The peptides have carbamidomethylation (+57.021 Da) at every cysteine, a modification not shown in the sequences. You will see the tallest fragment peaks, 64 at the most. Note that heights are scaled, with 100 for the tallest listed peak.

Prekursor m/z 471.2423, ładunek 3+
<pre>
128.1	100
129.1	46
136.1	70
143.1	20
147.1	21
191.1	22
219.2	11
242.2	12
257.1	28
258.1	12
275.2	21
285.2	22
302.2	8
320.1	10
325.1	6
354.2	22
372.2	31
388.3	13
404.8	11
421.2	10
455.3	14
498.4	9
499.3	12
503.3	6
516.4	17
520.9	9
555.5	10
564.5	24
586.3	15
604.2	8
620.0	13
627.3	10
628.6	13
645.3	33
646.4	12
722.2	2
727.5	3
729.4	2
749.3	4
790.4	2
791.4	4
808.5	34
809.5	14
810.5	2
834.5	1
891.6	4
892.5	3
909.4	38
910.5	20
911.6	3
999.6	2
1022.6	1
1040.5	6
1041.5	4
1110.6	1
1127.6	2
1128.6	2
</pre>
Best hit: (ac)-LESMTYEQLKK
Est. probability: 90%
Calculated mass: 1410.7065 Da
Precursor error: -1.0 ppm
Intensity explained: 79%
Bond coverage: 9 of 10
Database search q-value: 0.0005
Residues the ladder does not order: L1-E2
Explained peaks:
<pre>
128.1	100 a1
129.1	46 n/a
136.1	70 Y immonium
143.1	20 b2++
147.1	21 y1
191.1	22 n/a
219.2	11 n/a
242.2	12 n/a
257.1	28 a2
258.1	12 n/a
275.2	21 y2
285.2	22 b2
302.2	8 n/a
320.1	10 n/a
325.1	6 n/a
354.2	22 b3-H2O
372.2	31 b3
388.3	13 y3
404.8	11 y6++
421.2	10 n/a
455.3	14 y7++
498.4	9 y4-H2O
499.3	12 y4-NH3
503.3	6 b4
516.4	17 y4
520.9	9 y8++
555.5	10 y9-H2O++
564.5	24 y9++
586.3	15 b5-H2O
604.2	8 b5
620.0	13 y10-H2O++
627.3	10 n/a
628.6	13 n/a
645.3	33 y5
646.4	12 y5 M+1
722.2	2 n/a
727.5	3 n/a
729.4	2 n/a
749.3	4 b6-H2O
790.4	2 y6-H2O
791.4	4 y6-NH3
808.5	34 y6
809.5	14 y6 M+1
810.5	2 n/a
834.5	1 n/a
891.6	4 y7-H2O
892.5	3 n/a
909.4	38 y7
910.5	20 y7 M+1
911.6	3 n/a
999.6	2 n/a
1022.6	1 n/a
1040.5	6 y8
1041.5	4 y8 M+1
1110.6	1 n/a
1127.6	2 y9
1128.6	2 n/a
</pre>

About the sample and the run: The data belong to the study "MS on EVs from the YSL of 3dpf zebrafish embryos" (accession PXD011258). The sample comes from Danio rerio. The sample: material: extracellular vesicles. Digest: trypsin. How were the spectra acquired? On LTQ Orbitrap, using HCD. Expect fragment mass errors of up to 0.5 m/z.